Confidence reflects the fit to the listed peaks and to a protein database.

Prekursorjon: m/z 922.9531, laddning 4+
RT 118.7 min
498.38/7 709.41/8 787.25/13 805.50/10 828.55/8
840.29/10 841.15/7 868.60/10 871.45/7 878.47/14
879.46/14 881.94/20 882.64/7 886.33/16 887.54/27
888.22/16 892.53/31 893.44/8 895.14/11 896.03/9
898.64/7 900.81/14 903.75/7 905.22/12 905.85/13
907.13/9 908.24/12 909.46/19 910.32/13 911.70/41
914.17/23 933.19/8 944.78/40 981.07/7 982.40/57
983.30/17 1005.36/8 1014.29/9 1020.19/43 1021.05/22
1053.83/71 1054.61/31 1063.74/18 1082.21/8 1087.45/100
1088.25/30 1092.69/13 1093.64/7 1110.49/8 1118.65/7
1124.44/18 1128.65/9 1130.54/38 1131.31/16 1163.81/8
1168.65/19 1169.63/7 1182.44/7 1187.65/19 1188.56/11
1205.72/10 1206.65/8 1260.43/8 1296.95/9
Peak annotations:
| m/z | ion |
|---|---|
| 805.50 | y8 |
| 892.53 | y9 |
| 1005.36 | y10 |
| 1092.69 | y11 |
| 1205.72 | y12 |
| 911.70 | y25+++ |
| 944.78 | y26+++ |
| 982.40 | y27+++ |
| 1053.83 | y29+++ |
| 1087.45 | y30+++ |
| 1130.54 | y31+++ |
| 1063.74 | b20++ |
| 828.55 | b23+++ |
| 1118.65 | b21-H2O++ |
| 840.29 | y23+++ or b9-NH3 |
| 1020.19 | y28+++ or b29+++ |
| 1187.65 | y12-H2O or y33+++ |
| 893.44 | y9 M+1 |
| 1093.64 | y11 M+1 |
| 1206.65 | y12 M+1 |
Call: AGGNETTLLVVDSEADDYFKKNDISISSSSPNVSK at M+1 (confidence 80%) or AGGN(deam)ETTLLVVDSEADDYFKKNDISISSSSPNVSK (confidence 5%)
Protein match: PDZ domain-containing protein (A0A8W8MQE5)
Location: 281-315

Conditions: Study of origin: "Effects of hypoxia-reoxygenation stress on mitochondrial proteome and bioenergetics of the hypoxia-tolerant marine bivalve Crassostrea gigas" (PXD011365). The sample analysed here came from Magallana gigas. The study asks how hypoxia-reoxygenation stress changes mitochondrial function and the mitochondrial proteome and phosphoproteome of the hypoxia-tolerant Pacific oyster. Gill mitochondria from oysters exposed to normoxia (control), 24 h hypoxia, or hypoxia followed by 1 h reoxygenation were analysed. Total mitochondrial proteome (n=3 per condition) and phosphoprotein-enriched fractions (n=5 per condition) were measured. Sample conditions: material: gill mitochondria; extract: phosphoprotein-enriched mitochondrial proteins. The proteins underwent trypsin digestion. The technique used to fragment the peptides was CID. Fragment m/z values are accurate only to about 0.5.